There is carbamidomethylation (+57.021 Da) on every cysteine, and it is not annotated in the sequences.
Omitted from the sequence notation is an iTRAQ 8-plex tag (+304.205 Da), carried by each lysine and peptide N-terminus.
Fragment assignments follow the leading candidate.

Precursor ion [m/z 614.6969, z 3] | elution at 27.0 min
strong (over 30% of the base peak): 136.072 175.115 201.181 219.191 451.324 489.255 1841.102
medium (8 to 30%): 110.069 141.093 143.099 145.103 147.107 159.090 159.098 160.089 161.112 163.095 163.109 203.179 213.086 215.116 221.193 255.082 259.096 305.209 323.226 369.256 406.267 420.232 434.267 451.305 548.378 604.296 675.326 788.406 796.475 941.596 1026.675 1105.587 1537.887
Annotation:
* 489.255 = y3 +WQR
* 675.326 = y5 +AN[+0.9840]
* 788.406 = y6 +L
* 1105.587 = y9 +FGL
* 369.256 = b1++ +K
* 941.596 = b3 +FG
* 159.090 = immonium W
Best match: KFGLLAN[+0.9840]WQR - almost certain, 98%
Molecular formula: C72[13C]14H136N22[15N]2O20
Calculated monoisotopic mass: 1841.0773 Da
Error: -4.6 ppm
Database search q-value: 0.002
Protein match: UBC core domain-containing protein (Ahy_A02g005656, A0A445E7J6)
Protein positions: 105-114
Species: Arachis hypogaea
Observed mass: 1841.069 Da

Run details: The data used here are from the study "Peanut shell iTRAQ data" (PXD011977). The biological source of the sample is Arachis hypogaea. Sample details: run type: fraction series; material: shell; extract: high-pH reversed-phase peptide fraction; itraq channels: mixed treatment conditions. Protein digestion was performed with trypsin. The experiment used TripleTOF 5600 as its mass spectrometer.